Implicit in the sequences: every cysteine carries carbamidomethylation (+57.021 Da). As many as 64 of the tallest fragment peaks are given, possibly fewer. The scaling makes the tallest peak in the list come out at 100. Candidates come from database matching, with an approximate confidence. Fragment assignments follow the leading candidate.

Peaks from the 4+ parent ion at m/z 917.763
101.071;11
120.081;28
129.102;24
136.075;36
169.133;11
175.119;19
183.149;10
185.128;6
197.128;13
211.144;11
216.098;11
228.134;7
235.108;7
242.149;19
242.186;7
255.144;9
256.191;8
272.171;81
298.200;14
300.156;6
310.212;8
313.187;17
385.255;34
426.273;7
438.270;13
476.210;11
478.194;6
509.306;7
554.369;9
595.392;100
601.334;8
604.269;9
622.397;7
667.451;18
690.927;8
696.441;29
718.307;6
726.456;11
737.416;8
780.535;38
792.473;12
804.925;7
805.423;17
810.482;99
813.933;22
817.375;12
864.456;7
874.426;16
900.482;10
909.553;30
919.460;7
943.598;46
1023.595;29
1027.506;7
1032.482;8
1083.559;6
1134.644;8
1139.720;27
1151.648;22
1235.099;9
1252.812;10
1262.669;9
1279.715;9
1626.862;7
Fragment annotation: [(175.119, "y1 +R"), (272.171, "y2 +P"), (385.255, "y3 +L"), (595.392, "y5 +PI"), (298.200, "y5++"), (696.441, "y6 +T"), (810.482, "y7 +N"), (909.553, "y8 +V"), (1023.595, "y9 +N"), (1151.648, "y10 +Q"), (1279.715, "y11 +Q"), (1626.862, "y14 +PSY"), (813.933, "y14++"), (864.456, "y15++ +T"), (242.186, "b2 +LK"), (554.369, "b5 +LQA"), (667.451, "b6 +L"), (780.535, "b7 +I"), (943.598, "b8 +Y"), (1139.720, "b10 +PV"), (1252.812, "b11 +L"), (690.927, "b12++ +Q"), (726.456, "b13++ +A"), (255.144, "y2-NH3"), (792.473, "y7-H2O"), (804.925, "y14-H2O++"), (805.423, "y14-NH3++"), (169.133, "b3-H2O++"), (183.149, "int. PI-CO"), (185.128, "int. AL"), (197.128, "int. PV"), (211.144, "int. PI"), (216.098, "int. NT"), (242.149, "int. LQ"), (300.156, "int. ALD"), (310.212, "int. PVL"), (313.187, "int. LQA"), (426.273, "int. LQAL"), (438.270, "int. PVLQ"), (478.194, "int. DFNT"), (509.306, "int. PVLQA"), (604.269, "int. PSYQQ"), (622.397, "int. PVLQAL"), (101.071, "immonium Q"), (120.081, "immonium F"), (136.075, "immonium Y")]
Possible sequences: {"LKLQALIYPVLQALDFNTPSYQQNVNTPILPR": "near certain, 99%"}
Calculated mass: 3667.0138 Da | Cleavages seen: 21 of 31 | From protein: Neutral cholesterol ester hydrolase 1 (NCEH1, Q6PIU2) | Taxon: Homo sapiens | Order taken from the database: L1-K2, L3-A5, P9-V10, L14-N17, P19-Y21, P28-I29

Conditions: Species: Homo sapiens. Conditions of this sample: material: cell line; strain: OVCA433. Digest: trypsin. Note that fragmentation was by HCD.